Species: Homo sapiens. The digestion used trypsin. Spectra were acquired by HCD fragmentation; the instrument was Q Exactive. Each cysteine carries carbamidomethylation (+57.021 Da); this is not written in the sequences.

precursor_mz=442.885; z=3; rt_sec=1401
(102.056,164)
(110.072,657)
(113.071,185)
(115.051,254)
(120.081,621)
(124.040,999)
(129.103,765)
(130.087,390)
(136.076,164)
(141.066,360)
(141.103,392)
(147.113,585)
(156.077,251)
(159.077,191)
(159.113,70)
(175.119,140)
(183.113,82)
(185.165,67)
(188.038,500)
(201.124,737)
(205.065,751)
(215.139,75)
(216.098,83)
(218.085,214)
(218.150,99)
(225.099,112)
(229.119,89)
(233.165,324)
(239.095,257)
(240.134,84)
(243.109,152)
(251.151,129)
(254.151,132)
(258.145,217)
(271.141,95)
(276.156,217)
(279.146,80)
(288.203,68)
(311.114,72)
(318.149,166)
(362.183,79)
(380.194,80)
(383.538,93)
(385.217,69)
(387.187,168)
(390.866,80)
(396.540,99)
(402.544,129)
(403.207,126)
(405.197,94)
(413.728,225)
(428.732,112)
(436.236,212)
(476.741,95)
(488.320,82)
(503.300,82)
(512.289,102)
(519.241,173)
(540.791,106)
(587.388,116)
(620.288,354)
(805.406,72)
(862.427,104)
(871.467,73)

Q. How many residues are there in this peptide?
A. Number of residues: 10.

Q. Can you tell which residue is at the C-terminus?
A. That is lysine (K).

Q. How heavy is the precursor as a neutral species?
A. First m/z − 1.00728, then × 3: 1325.633 Da.

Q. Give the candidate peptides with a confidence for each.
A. GM(ox)LFK(gg)TNEEK [very high, 99%]

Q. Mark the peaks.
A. E immonium at 102.056, F immonium at 120.081, y1-H2O at 129.103, y1-NH3 at 130.087, b2-CH4SO at 141.066, y1 at 147.113, b2 at 205.065, b3-CH4SO at 254.151, y2-H2O at 258.145, y2 at 276.156, b3 at 318.149, y3-H2O at 387.187, y3 at 405.197, internal LFK(gg) at 503.300, y4 at 519.241, y5 at 620.288, y6 at 862.427